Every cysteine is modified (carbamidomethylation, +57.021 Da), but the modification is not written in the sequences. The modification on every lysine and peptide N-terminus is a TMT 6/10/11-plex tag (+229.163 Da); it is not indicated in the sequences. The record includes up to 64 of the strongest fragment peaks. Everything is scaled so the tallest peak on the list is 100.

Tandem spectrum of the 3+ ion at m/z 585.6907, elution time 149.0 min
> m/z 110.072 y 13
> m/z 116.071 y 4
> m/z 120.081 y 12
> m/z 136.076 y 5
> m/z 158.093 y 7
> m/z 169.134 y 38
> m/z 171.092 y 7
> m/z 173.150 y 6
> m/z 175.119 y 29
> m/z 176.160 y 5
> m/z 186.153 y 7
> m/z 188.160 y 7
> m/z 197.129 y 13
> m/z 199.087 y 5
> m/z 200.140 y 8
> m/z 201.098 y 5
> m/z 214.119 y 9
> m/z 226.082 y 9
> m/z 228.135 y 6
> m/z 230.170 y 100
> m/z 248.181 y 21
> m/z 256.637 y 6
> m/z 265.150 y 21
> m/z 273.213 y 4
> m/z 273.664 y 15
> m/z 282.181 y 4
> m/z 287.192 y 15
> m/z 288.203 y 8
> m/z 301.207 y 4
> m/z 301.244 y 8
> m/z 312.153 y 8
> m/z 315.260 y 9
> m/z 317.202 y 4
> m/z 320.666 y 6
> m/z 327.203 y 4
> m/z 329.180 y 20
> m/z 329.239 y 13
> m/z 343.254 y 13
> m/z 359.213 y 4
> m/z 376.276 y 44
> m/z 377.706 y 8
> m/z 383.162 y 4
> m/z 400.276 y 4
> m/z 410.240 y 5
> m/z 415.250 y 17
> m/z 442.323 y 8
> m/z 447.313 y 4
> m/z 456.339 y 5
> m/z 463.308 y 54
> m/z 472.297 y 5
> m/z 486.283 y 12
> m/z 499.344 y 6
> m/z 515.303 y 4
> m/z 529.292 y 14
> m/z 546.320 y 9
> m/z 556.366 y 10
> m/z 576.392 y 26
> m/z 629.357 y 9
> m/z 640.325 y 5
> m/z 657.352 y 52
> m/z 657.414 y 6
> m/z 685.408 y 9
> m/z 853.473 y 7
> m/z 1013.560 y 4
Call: GQNQPVVNLLSK
Conf.: 0.99
Explained intensity: 43%
Backbone bonds with an ion: 8 of 11
Residues whose order the peaks leave open: P5-V6, V7-L9
Assigned peaks:
y1	376.276
y2	463.308
y3	576.392
b1	287.192
b2	415.250
b3	529.292
b4	657.352
b6	853.473
b4-NH3	640.325
a4	629.357
VNL internal	327.203
PVVN internal	410.240
intact tag	230.170

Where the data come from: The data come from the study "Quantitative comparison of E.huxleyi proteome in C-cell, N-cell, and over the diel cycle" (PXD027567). The biological material was derived from Emiliania huxleyi. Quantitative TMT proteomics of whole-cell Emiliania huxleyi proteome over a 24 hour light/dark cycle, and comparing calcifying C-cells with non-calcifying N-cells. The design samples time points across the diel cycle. Peptides were generated by digestion with trypsin. Instrument and fragmentation method: Q Exactive HF, HCD.